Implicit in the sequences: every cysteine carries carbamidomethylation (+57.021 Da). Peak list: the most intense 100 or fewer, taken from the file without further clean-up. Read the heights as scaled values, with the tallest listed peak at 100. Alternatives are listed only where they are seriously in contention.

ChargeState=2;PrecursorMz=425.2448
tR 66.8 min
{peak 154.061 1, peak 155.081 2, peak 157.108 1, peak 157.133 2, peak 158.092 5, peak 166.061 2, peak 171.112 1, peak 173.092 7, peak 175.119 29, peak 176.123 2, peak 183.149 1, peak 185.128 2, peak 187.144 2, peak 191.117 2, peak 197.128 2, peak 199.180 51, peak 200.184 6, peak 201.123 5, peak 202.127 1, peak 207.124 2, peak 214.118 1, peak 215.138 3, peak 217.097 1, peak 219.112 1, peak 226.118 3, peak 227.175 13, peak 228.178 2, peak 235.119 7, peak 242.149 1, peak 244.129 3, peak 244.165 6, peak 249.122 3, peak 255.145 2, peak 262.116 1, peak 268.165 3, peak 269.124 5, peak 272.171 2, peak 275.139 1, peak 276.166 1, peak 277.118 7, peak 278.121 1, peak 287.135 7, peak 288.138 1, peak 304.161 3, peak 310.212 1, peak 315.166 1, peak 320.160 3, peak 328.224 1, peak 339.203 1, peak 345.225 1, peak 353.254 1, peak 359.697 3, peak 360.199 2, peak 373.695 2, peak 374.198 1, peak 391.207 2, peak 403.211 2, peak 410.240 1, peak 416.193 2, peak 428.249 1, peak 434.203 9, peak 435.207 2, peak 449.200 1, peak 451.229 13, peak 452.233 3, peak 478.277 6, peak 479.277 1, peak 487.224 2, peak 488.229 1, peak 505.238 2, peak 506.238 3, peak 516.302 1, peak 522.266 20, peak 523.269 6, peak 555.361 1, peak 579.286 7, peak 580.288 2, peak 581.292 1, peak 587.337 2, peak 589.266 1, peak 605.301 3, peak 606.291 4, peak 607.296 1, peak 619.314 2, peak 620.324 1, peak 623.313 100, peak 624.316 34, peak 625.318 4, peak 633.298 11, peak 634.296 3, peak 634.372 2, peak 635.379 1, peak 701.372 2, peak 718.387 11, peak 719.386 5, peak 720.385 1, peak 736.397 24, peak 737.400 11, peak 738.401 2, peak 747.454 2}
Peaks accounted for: y1 175.12 | y2 304.16 | y3 451.23 | y4 522.27 | y5 623.31 | y6 736.40 | b2 227.18 | b3 328.22 | y1-18 157.11 | y1-17 158.09 | y2-17 287.14 | y3-17 434.20 | y4-17 505.24 | y5-18 605.30 | y5-17 606.29 | y6-18 718.39 | y6-18^2+ 359.70 | b3-18 310.21 | a2 199.18 | TA-18 internal 155.08 | TA internal 173.09 | LT-28 internal 187.14 | AF-28 internal 191.12 | LT-18 internal 197.13 | LT internal 215.14 | AF internal 219.11 | FE-28 internal 249.12 | FE internal 277.12 | TAF internal 320.16 | TAFE internal 449.20 | y1 13C 176.12 | a2 13C 200.18 | b2 13C 228.18 | FE internal 13C 278.12 | y2-17 13C 288.14 | y6-18^2+ 13C 360.20 | y3-17 13C 435.21 | y3 13C 452.23 | y4 13C 523.27 | y5-17 13C 607.30 | y5 13C 624.32 | y5 13C2 625.32 | y6-18 13C 719.39 | y6-18 13C2 720.39 | y6 13C 737.40 | y6 13C2 738.40
Possible identities:
1. ILTAFER | near certain, 99%
Modifications: none | Elemental formula: C39H64N10O11 | Precursor error: -0.7 ppm | Cleavages seen: 6 of 6 | Source protein: TIGR02453 family protein (SPO1259, Q5LU01) | Residues the ladder does not order: none

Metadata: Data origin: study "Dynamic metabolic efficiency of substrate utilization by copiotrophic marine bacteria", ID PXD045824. Organisms in this study: Alteromonas macleodii and Ruegeria pomeroyi DSS-3. Sample conditions: strain: DSS-3; material: cells; medium: acetate. Cleavage enzyme: trypsin. Acquisition was done on Orbitrap Fusion.